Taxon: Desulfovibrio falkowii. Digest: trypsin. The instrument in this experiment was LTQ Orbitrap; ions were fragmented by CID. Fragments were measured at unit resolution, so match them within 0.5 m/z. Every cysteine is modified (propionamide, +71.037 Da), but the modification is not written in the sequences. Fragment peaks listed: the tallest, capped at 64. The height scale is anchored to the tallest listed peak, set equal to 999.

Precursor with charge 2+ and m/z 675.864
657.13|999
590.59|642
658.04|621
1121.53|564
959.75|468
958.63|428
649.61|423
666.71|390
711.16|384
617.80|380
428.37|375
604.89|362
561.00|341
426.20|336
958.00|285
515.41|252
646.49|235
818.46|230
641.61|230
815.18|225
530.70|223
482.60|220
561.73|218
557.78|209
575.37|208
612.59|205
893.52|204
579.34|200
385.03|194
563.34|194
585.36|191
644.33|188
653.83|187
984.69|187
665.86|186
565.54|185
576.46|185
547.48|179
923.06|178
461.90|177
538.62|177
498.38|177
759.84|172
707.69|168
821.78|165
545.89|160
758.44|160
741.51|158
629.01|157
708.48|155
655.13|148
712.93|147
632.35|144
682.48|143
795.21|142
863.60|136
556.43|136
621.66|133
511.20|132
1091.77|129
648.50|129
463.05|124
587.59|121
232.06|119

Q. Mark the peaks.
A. 428.37 = y4+, 556.43 = y5+, 758.44 = y7+, 958.63 = y9+, 1121.53 = y10+, 795.21 = b7+, 1091.77 = b10+, 741.51 = y7-NH3+, 575.37 = b5-H2O+, 666.71 = prec-H2O++

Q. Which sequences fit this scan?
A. TQYSLSDKPALK
Chance of being right: 98%

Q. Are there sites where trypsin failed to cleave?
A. There are none.

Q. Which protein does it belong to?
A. Formate--tetrahydrofolate ligase (fhs, A0ABQ0E724), residues 523 to 534.

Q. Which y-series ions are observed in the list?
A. y4, y5, y7, y9 and y10.

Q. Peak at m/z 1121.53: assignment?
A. What appears at m/z 1121.53 is y10+, namely the last 10 residues (YSLSDKPALK), charge 1+.